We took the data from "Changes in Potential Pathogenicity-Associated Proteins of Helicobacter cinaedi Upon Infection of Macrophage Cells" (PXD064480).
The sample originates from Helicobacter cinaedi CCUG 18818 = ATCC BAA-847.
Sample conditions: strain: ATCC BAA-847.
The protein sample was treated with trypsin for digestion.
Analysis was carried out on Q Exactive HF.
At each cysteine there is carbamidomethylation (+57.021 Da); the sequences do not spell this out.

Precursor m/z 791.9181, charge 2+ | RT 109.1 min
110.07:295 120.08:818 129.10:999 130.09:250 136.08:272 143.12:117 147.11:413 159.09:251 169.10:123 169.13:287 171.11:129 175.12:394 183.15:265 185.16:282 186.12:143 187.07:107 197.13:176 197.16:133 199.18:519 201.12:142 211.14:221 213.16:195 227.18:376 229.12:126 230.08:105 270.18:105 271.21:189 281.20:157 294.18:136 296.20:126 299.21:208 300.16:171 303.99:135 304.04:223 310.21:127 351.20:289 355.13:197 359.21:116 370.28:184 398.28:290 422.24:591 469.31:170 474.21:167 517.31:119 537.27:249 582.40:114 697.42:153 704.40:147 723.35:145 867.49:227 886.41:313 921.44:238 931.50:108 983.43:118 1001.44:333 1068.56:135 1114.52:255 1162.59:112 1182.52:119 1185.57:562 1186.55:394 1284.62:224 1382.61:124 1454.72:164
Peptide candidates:
1. KGIVALDYWDAGFK	99%
Precursor error: +1.6 ppm
Annotated peaks: F immonium (120.08) | y1-H2O (129.10) | y1-NH3 (130.09) | Y immonium (136.08) | int. GI-CO (143.12) | y1 (147.11) | W immonium (159.09) | b2-NH3 (169.10) | int. GI (171.11) | int. IV-CO (185.16) | b2 (186.12) | int. DA (187.07) | int. LD-CO (201.12) | int. IV (213.16) | int. LD (229.12) | int. GIV (270.18) | a3 (271.21) | b3-H2O (281.20) | y2 (294.18) | b3 (299.21) | int. ALD (300.16) | y3 (351.20) | a4 (370.28) | b4 (398.28) | y4 (422.24) | b5 (469.31) | y5 (537.27) | b6 (582.40) | b7 (697.42) | y6 (723.35) | y7 (886.41) | y8-H2O (983.43) | y8 (1001.44) | y9 (1114.52) | y10 (1185.57) | y11 (1284.62) | y13 (1454.72)